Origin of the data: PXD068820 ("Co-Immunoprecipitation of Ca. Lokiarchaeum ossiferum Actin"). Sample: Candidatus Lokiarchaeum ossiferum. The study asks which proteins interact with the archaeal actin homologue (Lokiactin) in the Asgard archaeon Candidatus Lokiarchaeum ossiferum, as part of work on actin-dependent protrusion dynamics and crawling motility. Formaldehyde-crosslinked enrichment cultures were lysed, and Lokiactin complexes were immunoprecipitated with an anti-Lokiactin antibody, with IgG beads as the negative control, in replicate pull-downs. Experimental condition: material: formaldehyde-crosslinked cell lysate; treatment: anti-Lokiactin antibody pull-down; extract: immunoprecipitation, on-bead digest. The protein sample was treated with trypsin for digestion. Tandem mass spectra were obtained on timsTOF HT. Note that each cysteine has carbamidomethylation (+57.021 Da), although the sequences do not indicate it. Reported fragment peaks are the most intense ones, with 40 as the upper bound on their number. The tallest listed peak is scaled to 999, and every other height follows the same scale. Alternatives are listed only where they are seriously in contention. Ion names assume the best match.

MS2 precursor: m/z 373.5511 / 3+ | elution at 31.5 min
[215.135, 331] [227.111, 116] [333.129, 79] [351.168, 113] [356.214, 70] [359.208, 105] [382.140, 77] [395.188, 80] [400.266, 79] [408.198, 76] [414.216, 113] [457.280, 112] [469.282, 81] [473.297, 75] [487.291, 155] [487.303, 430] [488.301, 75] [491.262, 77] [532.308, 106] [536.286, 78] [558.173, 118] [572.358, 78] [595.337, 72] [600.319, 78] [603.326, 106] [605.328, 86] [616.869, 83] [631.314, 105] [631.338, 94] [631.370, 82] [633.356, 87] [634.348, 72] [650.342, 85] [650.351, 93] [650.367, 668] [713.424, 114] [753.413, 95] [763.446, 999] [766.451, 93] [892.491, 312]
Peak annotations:
- y3, 400.27
- y4, 487.30
- y5, 650.37
- y6, 763.45
- y7, 892.49
- b3, 356.21
- y4-H2O, 469.28
Assignment: ILELYSRPK
Est. probability: 90%
Modifications: none | Calculated mass: 1117.6495 Da | Precursor error: -16.1 ppm | Share of listed intensity explained: 44% | Bond coverage: 5 of 8 | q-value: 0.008 | Precursor neutral mass: 1117.631 Da